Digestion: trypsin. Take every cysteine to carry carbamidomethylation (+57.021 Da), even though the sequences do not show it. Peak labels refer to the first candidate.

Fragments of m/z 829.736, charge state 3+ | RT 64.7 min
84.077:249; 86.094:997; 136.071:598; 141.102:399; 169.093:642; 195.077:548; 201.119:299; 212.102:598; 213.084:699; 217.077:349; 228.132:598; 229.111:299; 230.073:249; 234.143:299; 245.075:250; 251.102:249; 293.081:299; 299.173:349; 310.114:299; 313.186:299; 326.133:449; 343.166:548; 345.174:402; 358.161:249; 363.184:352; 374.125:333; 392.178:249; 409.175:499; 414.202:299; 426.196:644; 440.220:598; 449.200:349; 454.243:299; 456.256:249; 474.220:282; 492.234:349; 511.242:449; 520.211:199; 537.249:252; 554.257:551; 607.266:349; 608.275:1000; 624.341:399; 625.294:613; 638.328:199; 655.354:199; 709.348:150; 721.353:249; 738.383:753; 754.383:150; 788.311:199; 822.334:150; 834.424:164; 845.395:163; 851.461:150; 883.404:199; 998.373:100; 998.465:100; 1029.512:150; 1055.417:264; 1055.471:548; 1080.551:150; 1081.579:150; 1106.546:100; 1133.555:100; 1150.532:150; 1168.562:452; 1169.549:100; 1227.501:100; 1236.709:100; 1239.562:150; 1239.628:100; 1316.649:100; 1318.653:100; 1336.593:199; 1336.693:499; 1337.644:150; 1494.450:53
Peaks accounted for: y2 (234.14) | y3 (363.18) | y4 (492.23) | y5 (607.27) | y7 (883.40) | y8 (998.47) | y9 (1055.47) | y10 (1168.56) | y11 (1239.56) | y12 (1336.59) | b2 (212.10) | b4 (426.20) | b5 (554.26) | b6 (625.29) | b7 (738.38) | b8 (851.46) | b10 (1080.55) | y3-H2O (345.17) | y4-H2O (474.22) | y10-H2O (1150.53) | y12-H2O (1318.65) | b2-NH3 (195.08) | b3-NH3 (310.11) | b4-NH3 (409.18) | b5-NH3 (537.25) | b6-NH3 (608.28) | b7-NH3 (721.35) | b8-NH3 (834.42) | b11-H2O (1133.56) | int PD (213.08) | int VQ (228.13) | int ND (230.07) | int DE (245.08) | int VQA (299.17) | int QAL (313.19) | int DVQ (343.17) | int LDE (358.16) | int DEE (374.13) | int DYL (392.18) | int DVQA (414.20) | int PDVQ (440.22) | int LGDY (449.20) | int PDVQAL (624.34) | imm(L/I) (86.09) | y10 13C (1169.55)
Candidates:
1. NPDVQALLNDAPALGDYLDEESK | 99%
Calculated monoisotopic mass: 2486.1813 Da; Intensity explained: 68%; Precursor neutral mass: 2486.186 Da; Stretches of unproven order: N1-P2, D3-V4, N9-D10, Y17-L18, S22-K23